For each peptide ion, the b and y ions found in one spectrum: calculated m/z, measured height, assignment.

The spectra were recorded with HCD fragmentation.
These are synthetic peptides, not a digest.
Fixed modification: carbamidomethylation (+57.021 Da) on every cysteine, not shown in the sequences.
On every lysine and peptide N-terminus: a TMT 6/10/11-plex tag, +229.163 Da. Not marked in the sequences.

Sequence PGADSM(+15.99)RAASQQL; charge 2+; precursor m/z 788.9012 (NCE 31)
260.160 12 y2
455.282 12 b3
570.308 100 b4
659.325 12 b11(2+)
723.354 38 b12(2+)
1007.494 25 y9

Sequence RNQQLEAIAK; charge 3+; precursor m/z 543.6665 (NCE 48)
193.639 11 b1(2+)
250.661 17 b2(2+)
314.690 29 b3(2+)
376.276 61 y1
378.719 60 b4(2+)
386.271 11 b1
435.261 22 b5(2+)
447.313 100 y2
499.783 70 b6(2+)
501.313 5 y7(2+)
535.301 19 b7(2+)
560.397 21 y3
591.843 3 b8(2+)
628.373 17 b3
631.434 19 y4
756.431 10 b4
760.477 9 y5
869.515 3 b5
873.561 2 y6
998.558 14 b6
1069.595 4 b7
1182.679 1 b8

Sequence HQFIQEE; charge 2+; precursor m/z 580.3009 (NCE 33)
148.060 26 y1
277.103 10 y2
367.229 22 b1
378.224 42 b4(2+)
405.162 11 y3
442.253 56 b5(2+)
495.288 55 b2
506.774 25 b6(2+)
518.246 3 y4
642.356 100 b3
755.440 96 b4
883.499 34 b5
1012.541 3 b6

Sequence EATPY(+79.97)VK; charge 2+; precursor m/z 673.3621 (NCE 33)
359.213 36 b1
376.276 45 y1
408.217 6 y4(2+)
430.250 42 b2
458.741 2 y5(2+)
475.344 6 y2
531.298 70 b3
815.427 100 y4
871.380 4 b5
916.474 17 y5
970.448 8 b6
987.511 10 y6

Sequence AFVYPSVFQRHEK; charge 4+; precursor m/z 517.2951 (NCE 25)
358.540 1 y6(3+)
376.276 3 y1
391.563 1 y7(3+)
448.276 9 b2
452.924 60 y9(3+)
463.772 3 y5(2+)
505.318 1 y2
507.279 8 y10(3+)
537.306 19 y6(2+)
547.344 62 b3
586.841 12 y7(2+)
630.357 28 y8(2+)
678.883 100 y9(2+)
710.407 38 b4
760.415 3 y10(2+)
894.492 2 b6

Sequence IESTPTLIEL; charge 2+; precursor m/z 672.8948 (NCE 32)
132.102 7 y1
261.145 11 y2
343.254 3 b1
374.229 4 y3
472.297 6 b2
559.329 6 b3
660.377 53 b4
685.413 1 y6
858.477 63 b6
971.561 100 b7
1084.645 31 b8
1213.688 2 b9

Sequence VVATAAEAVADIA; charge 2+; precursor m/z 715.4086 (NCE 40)
203.139 8 y2
329.239 16 b1
428.307 19 b2
499.344 22 b3
600.392 39 b4
671.429 100 b5
742.466 77 b6
871.509 54 b7
942.546 41 b8
1041.614 2 b9
1227.678 3 b11

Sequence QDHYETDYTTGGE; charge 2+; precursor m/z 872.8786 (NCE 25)
205.082 12 y2
262.103 14 y3
363.151 64 y4
464.199 51 y5
473.256 8 b2
502.238 8 b6(2+)
559.751 87 b7(2+)
610.315 16 b3
627.262 53 y6
641.283 80 b8(2+)
691.807 82 b9(2+)
742.331 49 b10(2+)
770.841 48 b11(2+)
773.378 21 b4
799.352 100 b12(2+)
843.337 14 y8
902.421 31 b5
1003.468 14 b6
1118.495 34 b7
1281.558 34 b8
1382.606 12 b9

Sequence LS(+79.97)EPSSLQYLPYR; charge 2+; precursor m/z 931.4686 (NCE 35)
175.119 45 y1
338.182 3 y2
343.254 100 b1
435.235 71 y3
510.253 11 b2
548.319 20 y4
639.295 11 b3
711.382 13 y5
839.441 11 y6
952.525 8 y7
1039.557 8 y8
1126.589 6 y9
1151.555 6 b8
1223.642 92 y10
1314.618 4 b9
1352.684 27 y11
1427.702 5 b10
1519.683 3 y12

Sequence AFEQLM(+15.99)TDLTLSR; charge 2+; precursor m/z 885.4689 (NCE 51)
175.119 89 y1
262.151 28 y2
301.207 100 b1
375.235 16 y3
448.276 58 b2
476.283 8 y4
577.318 77 b3
589.367 45 y5
704.394 25 y6
705.377 57 b4
805.441 3 y7
818.461 10 b5

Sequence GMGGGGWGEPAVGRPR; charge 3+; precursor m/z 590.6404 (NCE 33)
159.089 7 immonium W
175.119 2 y1
272.172 4 y2
292.685 1 y5(2+)
376.730 46 y7(2+)
418.232 1 b2
441.251 1 y8(2+)
469.762 3 y9(2+)
485.294 3 y4
562.802 1 y10(2+)
584.363 2 y5
589.297 2 b5
591.312 100 y11(2+)
646.318 9 b6
655.400 2 y6
676.845 1 y14(2+)
749.875 2 b14(2+)
752.453 9 y7
798.401 1 b15(2+)
832.397 3 b7
889.419 4 b8
1018.461 7 b9

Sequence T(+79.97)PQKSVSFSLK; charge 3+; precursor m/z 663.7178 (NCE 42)
376.276 100 y1
411.184 31 b1
489.360 22 y2
576.392 34 y3
677.429 10 y8(2+)
723.460 20 y4
741.458 10 y9(2+)
789.985 45 y10(2+)
810.492 35 y5
909.561 7 y6
996.593 17 y7

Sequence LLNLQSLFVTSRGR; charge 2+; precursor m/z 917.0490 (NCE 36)
175.119 35 y1
232.140 18 y2
343.254 100 b1
456.338 57 b2
570.381 52 b3
576.321 8 y5
683.465 17 b4
745.926 9 y13(2+)
801.482 11 b12(2+)
811.524 29 b5
822.458 12 y7
829.993 20 b13(2+)
898.556 33 b6
1011.640 18 b7
1022.574 13 y9
1150.633 13 y10
1158.708 18 b8
1257.777 10 b9
1263.717 9 y11
1377.760 14 y12
1490.844 15 y13